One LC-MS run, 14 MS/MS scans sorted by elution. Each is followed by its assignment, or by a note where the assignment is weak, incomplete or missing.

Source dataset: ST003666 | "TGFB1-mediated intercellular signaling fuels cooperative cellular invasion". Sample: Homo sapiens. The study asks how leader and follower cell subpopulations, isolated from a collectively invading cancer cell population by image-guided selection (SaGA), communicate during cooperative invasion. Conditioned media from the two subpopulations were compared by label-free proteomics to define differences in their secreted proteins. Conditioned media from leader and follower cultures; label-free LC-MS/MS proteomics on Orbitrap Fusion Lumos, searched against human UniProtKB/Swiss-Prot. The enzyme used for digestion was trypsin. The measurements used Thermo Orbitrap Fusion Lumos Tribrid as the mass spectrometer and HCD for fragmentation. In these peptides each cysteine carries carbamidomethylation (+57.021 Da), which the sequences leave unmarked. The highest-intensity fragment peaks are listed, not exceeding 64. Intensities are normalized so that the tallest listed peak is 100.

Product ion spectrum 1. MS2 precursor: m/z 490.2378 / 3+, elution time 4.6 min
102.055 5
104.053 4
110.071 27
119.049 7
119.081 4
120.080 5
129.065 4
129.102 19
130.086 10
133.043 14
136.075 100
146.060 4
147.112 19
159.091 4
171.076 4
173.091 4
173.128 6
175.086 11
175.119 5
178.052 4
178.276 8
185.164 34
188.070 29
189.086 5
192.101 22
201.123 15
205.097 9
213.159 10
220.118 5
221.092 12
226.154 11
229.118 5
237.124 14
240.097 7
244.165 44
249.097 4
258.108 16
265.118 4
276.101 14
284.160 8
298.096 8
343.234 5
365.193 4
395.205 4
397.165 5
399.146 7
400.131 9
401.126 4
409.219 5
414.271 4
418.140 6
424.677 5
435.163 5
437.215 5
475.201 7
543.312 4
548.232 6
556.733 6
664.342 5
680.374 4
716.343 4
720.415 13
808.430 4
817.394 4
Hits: {"YTCHVQHEGLPK": "firm"}
Fragment ions:
* 102.055 = imm E
* 110.071 = imm H
* 129.102 = y1-H2O
* 130.086 = y1-NH3
* 133.043 = imm C(cam)
* 136.075 = imm Y
* 147.112 = y1
* 226.154 = y2-H2O
* 237.124 = a2
* 244.165 = y2
* 265.118 = b2
* 365.193 = HVQ internal
* 397.165 = CHV internal
* 399.146 = TCH internal
* 414.271 = y4
* 437.215 = HEGL internal
* 543.312 = y5
* 556.733 = b9 2+
* 680.374 = y6
* 808.430 = y7

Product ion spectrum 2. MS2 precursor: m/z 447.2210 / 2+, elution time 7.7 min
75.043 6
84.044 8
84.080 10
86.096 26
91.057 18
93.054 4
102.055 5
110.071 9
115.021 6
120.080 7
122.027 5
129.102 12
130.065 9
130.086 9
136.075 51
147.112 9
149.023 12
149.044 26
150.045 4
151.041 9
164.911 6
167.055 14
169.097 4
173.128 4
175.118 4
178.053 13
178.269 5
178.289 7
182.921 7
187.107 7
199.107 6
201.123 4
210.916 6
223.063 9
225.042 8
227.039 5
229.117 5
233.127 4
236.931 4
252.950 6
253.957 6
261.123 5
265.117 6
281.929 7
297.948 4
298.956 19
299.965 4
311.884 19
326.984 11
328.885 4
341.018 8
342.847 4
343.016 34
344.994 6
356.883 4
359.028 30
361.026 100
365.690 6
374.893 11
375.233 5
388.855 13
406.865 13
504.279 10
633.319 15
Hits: {"YPEELSR": "fair"}
Fragment ions:
* 84.044 = imm E-H2O
* 86.096 = imm L/I
* 102.055 = imm E
* 136.075 = imm Y
* 175.118 = y1
* 233.127 = a2
* 261.123 = b2
* 365.690 = y6 2+
* 375.233 = y3
* 504.279 = y4
* 633.319 = y5

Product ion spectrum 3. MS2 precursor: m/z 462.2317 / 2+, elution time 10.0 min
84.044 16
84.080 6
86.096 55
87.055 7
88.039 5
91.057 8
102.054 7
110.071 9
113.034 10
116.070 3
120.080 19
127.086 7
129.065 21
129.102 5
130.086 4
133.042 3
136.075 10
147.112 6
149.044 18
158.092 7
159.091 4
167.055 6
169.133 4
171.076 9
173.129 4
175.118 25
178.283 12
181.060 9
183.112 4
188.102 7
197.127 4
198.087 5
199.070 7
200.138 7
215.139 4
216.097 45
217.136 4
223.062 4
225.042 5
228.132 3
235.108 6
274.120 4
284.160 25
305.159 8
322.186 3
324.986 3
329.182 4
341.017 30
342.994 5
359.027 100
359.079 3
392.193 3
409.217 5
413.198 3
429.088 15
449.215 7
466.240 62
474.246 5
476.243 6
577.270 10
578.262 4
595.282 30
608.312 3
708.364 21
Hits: {"TNLEGSFR": "firm"}
Fragment ions:
* 84.044 = imm E-H2O
* 86.096 = imm L/I
* 87.055 = imm N
* 102.054 = imm E
* 120.080 = imm F
* 158.092 = y1-NH3
* 175.118 = y1
* 188.102 = a2
* 198.087 = b2-H2O
* 199.070 = b2-NH3
* 200.138 = NL-CO internal
* 216.097 = b2
* 228.132 = NL internal
* 235.108 = SF internal
* 305.159 = y2-NH3
* 322.186 = y2
* 329.182 = b3
* 392.193 = y3-NH3
* 409.217 = y3
* 449.215 = y4-NH3
* 466.240 = y4
* 577.270 = y5-H2O
* 595.282 = y5
* 708.364 = y6

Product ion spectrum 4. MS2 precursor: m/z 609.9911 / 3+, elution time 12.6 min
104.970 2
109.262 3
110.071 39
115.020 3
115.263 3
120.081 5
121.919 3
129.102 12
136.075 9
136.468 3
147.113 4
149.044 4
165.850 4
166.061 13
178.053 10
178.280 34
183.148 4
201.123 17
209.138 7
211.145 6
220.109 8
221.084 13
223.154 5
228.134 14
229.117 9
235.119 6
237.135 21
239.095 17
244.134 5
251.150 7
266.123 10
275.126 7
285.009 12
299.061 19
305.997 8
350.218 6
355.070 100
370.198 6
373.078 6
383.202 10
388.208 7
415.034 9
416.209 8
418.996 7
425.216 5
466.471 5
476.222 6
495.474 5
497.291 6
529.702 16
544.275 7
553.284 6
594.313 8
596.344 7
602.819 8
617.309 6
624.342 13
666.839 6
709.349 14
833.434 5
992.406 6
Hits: {"VHIHHPPEASVQIHQV": "good"}
Fragment ions:
* 110.071 = imm H
* 209.138 = a2
* 228.134 = y2-H2O
* 229.117 = y2-NH3
* 237.135 = b2
* 350.218 = b3
* 383.202 = y3
* 388.208 = HIH internal
* 544.275 = b10-H2O 2+
* 553.284 = b10 2+
* 594.313 = y11-NH3 2+
* 596.344 = a5
* 602.819 = b11 2+
* 624.342 = b5
* 666.839 = b12 2+

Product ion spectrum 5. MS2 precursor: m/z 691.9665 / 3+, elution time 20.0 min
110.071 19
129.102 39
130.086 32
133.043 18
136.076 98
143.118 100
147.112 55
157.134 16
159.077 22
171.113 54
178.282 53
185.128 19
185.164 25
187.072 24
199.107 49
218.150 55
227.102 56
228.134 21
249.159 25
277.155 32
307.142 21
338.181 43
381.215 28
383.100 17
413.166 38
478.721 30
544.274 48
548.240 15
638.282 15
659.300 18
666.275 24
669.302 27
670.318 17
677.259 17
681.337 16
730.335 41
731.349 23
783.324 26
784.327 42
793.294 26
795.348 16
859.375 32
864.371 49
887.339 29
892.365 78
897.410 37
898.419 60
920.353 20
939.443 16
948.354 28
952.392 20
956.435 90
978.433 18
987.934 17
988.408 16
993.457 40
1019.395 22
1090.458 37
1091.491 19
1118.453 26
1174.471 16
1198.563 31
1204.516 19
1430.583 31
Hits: {"VAGESAEPEPEPEADYYAK with a sodium ion in place of a proton (+21.982 Da); the site is not settled": "good"}
Fragment ions:
* 129.102 = y1-H2O
* 130.086 = y1-NH3
* 136.076 = imm Y
* 143.118 = a2
* 147.112 = y1
* 171.113 = b2
* 218.150 = y2
* 228.134 = b3
* 381.215 = y3
* 413.166 = PEAD internal
* 478.721 = y8 2+
* 544.274 = y4
* 659.300 = y5
* 730.335 = y6
* 859.375 = y7
* 952.392 = y17 2+
* 956.435 = y8
* 1090.458 = a11
* 1118.453 = b11
* 1204.516 = y10
* 1430.583 = y12

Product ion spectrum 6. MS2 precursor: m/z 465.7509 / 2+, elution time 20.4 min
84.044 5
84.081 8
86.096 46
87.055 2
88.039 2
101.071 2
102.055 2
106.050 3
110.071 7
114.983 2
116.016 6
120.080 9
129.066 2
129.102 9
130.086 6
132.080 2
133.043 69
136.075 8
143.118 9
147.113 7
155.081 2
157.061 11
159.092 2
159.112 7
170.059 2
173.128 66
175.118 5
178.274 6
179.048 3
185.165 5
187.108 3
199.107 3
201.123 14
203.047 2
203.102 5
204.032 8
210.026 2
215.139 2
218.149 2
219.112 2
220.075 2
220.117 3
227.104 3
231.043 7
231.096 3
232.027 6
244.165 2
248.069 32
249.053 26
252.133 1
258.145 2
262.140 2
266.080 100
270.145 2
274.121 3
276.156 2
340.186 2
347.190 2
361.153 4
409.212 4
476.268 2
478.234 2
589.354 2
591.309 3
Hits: {"LPELMAEK": "good"}
Fragment ions:
* 84.044 = imm E-H2O
* 84.081 = imm K-NH3
* 86.096 = imm L/I
* 102.055 = imm E
* 129.102 = y1-H2O
* 130.086 = y1-NH3
* 147.113 = y1
* 258.145 = y2-H2O
* 276.156 = y2
* 340.186 = b3
* 347.190 = y3
* 409.212 = y7 2+
* 478.234 = y4
* 591.309 = y5

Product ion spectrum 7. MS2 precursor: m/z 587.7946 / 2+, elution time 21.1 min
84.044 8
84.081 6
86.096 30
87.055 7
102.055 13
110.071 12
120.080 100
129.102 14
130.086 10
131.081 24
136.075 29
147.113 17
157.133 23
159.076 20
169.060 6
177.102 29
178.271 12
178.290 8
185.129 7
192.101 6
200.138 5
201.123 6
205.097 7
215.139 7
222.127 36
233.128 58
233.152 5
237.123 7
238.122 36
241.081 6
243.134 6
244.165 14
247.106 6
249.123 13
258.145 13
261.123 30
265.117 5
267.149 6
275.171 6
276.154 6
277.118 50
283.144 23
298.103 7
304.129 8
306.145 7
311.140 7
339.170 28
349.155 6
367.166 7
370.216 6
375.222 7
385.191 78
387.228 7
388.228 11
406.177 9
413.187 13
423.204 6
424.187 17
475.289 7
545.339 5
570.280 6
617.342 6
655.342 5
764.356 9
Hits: {"EGEELELVEK": "fair"}
Fragment ions:
* 84.044 = imm E-H2O
* 84.081 = imm K-NH3
* 86.096 = imm L/I
* 102.055 = a1
* 129.102 = y1-H2O
* 130.086 = y1-NH3
* 147.113 = y1
* 159.076 = a2
* 169.060 = b2-H2O
* 258.145 = y2-H2O
* 276.154 = y2
* 298.103 = b3-H2O
* 375.222 = y3
* 617.342 = y5

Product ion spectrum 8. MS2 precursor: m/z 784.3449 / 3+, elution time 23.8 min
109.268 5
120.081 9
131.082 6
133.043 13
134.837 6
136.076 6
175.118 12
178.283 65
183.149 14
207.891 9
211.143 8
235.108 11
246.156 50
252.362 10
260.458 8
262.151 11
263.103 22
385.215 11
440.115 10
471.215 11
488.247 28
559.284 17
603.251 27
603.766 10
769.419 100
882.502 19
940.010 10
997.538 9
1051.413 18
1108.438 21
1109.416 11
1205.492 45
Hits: {"SACGSACQGTEGSTDLPLAPESR": "good"}
Fragment ions:
* 131.082 = a2
* 133.043 = imm C(cam)
* 175.118 = y1
* 262.151 = y2
* 385.215 = y7 2+
* 471.215 = y4-NH3
* 488.247 = y4
* 559.284 = y5
* 769.419 = y7
* 882.502 = y8
* 997.538 = y9

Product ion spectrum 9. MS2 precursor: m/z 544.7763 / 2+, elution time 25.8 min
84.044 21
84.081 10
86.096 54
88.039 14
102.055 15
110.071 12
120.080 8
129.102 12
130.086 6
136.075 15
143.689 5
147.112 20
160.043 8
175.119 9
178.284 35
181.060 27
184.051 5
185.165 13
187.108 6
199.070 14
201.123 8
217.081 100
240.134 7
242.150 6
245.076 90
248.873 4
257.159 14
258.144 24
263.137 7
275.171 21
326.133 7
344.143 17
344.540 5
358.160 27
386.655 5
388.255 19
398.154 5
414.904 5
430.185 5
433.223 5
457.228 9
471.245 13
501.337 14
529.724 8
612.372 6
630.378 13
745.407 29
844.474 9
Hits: {"DEVDELLQK": "firm"}
Fragment ions:
* 84.044 = imm E-H2O
* 84.081 = imm K-NH3
* 86.096 = imm L/I
* 88.039 = a1
* 102.055 = imm E
* 129.102 = y1-H2O
* 130.086 = y1-NH3
* 147.112 = y1
* 217.081 = a2
* 242.150 = LQ internal
* 245.076 = b2
* 257.159 = y2-H2O
* 258.144 = y2-NH3
* 275.171 = y2
* 326.133 = b3-H2O
* 344.143 = b3
* 358.160 = DEL internal
* 388.255 = y3
* 457.228 = VDEL internal
* 471.245 = DELL internal
* 501.337 = y4
* 612.372 = y5-H2O
* 630.378 = y5
* 745.407 = y6
* 844.474 = y7

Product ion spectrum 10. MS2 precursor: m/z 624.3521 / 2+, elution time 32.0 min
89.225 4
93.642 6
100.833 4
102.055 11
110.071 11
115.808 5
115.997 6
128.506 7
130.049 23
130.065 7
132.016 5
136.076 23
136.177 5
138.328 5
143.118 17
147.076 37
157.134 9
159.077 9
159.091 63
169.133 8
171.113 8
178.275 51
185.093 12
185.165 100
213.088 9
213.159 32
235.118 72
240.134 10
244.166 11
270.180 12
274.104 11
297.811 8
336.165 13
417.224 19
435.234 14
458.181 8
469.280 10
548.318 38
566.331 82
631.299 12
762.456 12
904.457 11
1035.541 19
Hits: {"VLGESPVPHTVL": "fair"}
Fragment ions:
* 102.055 = imm E
* 110.071 = imm H
* 185.165 = a2
* 213.159 = b2
* 270.180 = b3
* 274.104 = GES internal
* 336.165 = PHT internal
* 435.234 = VPHT internal
* 469.280 = y4
* 548.318 = y5-H2O
* 566.331 = y5
* 762.456 = y7
* 1035.541 = y10

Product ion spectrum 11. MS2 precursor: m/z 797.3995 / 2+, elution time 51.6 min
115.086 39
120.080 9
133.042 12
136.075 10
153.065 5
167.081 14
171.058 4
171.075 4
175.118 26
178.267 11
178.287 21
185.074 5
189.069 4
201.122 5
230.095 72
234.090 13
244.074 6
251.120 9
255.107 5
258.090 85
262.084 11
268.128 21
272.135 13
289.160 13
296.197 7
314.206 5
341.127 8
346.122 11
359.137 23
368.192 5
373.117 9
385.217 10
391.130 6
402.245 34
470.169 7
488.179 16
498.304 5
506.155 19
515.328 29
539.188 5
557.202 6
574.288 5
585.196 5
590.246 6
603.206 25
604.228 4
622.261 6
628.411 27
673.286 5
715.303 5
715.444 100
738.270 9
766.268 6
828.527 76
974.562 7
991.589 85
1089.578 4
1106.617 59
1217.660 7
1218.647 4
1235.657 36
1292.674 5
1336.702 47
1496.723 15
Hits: {"PCTEDYLSLILNR": "firm"}
Fragment ions:
* 133.042 = imm C(cam)
* 136.075 = imm Y
* 175.118 = y1
* 201.122 = LS internal
* 230.095 = a2
* 234.090 = CT-CO internal
* 244.074 = CT-H2O internal
* 258.090 = b2
* 262.084 = CT internal
* 272.135 = y2-NH3
* 289.160 = y2
* 296.197 = LSL-H2O internal
* 314.206 = LSL internal
* 341.127 = b3-H2O
* 346.122 = TED internal
* 359.137 = b3
* 373.117 = CTE-H2O internal
* 385.217 = y3-NH3
* 391.130 = CTE internal
* 402.245 = y3
* 470.169 = b4-H2O
* 488.179 = b4
* 498.304 = y4-NH3
* 506.155 = CTED internal
* 515.328 = y4
* 585.196 = b5-H2O
* 603.206 = b5
* 628.411 = y5
* 715.444 = y6
* 738.270 = a6
* 766.268 = b6
* 828.527 = y7
* 974.562 = y8-NH3
* 991.589 = y8
* 1106.617 = y9
* 1235.657 = y10
* 1336.702 = y11
* 1496.723 = y12

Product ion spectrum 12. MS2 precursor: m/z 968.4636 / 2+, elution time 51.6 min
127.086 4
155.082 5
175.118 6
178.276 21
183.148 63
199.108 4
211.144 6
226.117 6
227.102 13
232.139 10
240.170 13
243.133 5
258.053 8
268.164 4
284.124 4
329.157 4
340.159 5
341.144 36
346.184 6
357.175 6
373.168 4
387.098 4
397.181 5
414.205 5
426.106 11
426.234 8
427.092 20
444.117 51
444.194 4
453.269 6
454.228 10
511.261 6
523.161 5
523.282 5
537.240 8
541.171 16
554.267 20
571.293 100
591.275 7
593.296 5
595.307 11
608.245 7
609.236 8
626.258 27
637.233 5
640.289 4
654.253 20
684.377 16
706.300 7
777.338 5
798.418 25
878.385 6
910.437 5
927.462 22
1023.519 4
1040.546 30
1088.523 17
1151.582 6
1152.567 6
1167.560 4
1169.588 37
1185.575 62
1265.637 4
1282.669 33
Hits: {"CN(-nh3)EGPILELENLPQNGR": "fair"}
Fragment ions:
* 127.086 = GP-CO internal
* 155.082 = GP internal
* 175.118 = y1
* 183.148 = PI-CO internal
* 211.144 = PI internal
* 226.117 = PQ internal
* 232.139 = y2
* 243.133 = LE internal
* 258.053 = b2
* 268.164 = GPI internal
* 284.124 = EGP internal
* 329.157 = y3-NH3
* 340.159 = PQN internal
* 346.184 = y3
* 357.175 = LEN internal
* 387.098 = b3
* 397.181 = PQNG internal
* 426.106 = b4-H2O
* 427.092 = b4-NH3
* 444.117 = b4
* 453.269 = PILE internal
* 454.228 = ENLP internal
* 523.161 = b5-H2O
* 541.171 = b5
* 554.267 = y5-NH3
* 571.293 = y5
* 626.258 = a6
* 637.233 = b6-NH3
* 654.253 = b6
* 684.377 = y6
* 798.418 = y7
* 910.437 = y8-NH3
* 927.462 = y8
* 1023.519 = y9-NH3
* 1040.546 = y9
* 1151.582 = y10-H2O
* 1152.567 = y10-NH3
* 1169.588 = y10
* 1265.637 = y11-NH3
* 1282.669 = y11

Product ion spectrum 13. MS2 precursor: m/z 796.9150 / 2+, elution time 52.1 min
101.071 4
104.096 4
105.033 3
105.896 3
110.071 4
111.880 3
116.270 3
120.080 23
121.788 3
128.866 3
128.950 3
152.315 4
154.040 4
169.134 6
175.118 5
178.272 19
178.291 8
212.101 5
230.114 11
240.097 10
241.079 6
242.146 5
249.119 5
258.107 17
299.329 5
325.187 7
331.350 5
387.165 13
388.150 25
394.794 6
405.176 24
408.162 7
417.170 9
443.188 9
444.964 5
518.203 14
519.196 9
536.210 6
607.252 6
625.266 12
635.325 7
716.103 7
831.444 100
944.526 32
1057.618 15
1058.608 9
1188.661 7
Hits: {"QEFMILPVGAANFR": "firm"}
Fragment ions:
* 101.071 = a1
* 120.080 = imm F
* 175.118 = y1
* 230.114 = a2
* 240.097 = b2-H2O
* 241.079 = b2-NH3
* 258.107 = b2
* 325.187 = PVGA internal
* 387.165 = b3-H2O
* 388.150 = b3-NH3
* 405.176 = b3
* 518.203 = b4-H2O
* 519.196 = b4-NH3
* 536.210 = b4
* 635.325 = y6
* 831.444 = y8
* 944.526 = y9
* 1057.618 = y10
* 1188.661 = y11

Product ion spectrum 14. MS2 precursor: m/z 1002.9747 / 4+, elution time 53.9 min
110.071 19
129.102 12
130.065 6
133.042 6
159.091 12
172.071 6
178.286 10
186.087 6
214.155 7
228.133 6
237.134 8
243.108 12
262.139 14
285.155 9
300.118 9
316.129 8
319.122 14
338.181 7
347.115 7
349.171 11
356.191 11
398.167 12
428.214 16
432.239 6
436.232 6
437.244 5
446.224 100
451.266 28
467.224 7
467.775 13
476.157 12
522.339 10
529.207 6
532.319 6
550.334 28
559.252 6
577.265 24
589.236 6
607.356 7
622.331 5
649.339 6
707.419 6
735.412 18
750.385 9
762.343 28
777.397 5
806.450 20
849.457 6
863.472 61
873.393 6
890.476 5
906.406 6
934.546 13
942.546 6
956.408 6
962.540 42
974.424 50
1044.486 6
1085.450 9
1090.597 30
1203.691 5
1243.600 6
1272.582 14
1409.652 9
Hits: {"QLESSQARKAMEEFFSDSGELVQIMM(ox)ATANENLSAK with an M+2 precursor": "speculative", "QLESSQARKAMEEFFSDSGELVQIM(ox)MATANENLSAK with an M+2 precursor": "speculative", "QLESSQARKAM(ox)EEFFSDSGELVQIMMATANENLSAK with an M+2 precursor": "speculative"}
Fragment ions, taking the likeliest candidate:
* 129.102 = y1-H2O
* 214.155 = a2
* 532.319 = y5
* 1409.652 = y13